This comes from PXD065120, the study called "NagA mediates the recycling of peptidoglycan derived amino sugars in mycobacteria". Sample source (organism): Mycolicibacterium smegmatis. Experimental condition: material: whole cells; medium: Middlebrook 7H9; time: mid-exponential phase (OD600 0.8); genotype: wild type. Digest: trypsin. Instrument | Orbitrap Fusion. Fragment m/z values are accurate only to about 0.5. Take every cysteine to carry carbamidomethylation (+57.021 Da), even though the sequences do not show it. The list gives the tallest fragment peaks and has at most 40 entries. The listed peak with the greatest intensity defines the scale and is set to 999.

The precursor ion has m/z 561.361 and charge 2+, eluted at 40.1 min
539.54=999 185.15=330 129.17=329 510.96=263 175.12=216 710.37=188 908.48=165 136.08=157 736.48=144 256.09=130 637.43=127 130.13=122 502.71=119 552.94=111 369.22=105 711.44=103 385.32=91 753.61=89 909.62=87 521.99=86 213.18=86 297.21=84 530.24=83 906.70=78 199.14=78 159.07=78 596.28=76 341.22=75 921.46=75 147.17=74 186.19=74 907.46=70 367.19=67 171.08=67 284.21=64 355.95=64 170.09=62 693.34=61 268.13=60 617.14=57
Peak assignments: 175.12 (y1), 385.32 (y3), 753.61 (y6), 510.96 (y9^2+), 199.14 (b2), 256.09 (b3), 369.22 (b4), 367.19 (y3-H2O), 637.43 (y5-NH3), 736.48 (y6-NH3), 906.70 (y8-NH3), 171.08 (a2), 341.22 (a4)
Suggested sequence: TPGIVIRPLR
Conf.: 99%
Not ruled out: none close
Elemental formula: C51H92N16O12 | Monoisotopic mass: 1120.7081 Da | Share of listed intensity explained: 28% | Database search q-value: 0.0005 | Measured neutral mass: 1120.707 Da | Order not shown by the fragments: V5-R7, P8-L9